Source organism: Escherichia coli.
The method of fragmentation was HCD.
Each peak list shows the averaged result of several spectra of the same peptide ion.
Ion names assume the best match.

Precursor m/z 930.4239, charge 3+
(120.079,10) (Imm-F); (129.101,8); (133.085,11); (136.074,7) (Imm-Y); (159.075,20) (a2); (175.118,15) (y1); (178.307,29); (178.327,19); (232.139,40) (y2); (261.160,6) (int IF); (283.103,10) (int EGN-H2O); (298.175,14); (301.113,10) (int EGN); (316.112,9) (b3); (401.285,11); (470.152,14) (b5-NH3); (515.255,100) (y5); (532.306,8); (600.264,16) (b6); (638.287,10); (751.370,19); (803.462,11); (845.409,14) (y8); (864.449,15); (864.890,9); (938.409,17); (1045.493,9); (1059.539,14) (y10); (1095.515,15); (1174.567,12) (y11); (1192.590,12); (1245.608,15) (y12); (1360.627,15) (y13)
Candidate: DAEGNITTIFCTYDADTLSKDPADGR 90%
Modified residues: none
Chemical formula: C117H181N31O46S
Backbone bonds with an ion: 10 of 25
Protein match: Glutamine--tRNA ligase (glnS, P00962)
Stretches of unproven order: D1-E3, G4-I6, T7-Y13, T17-L18, S19-D21, P22-D24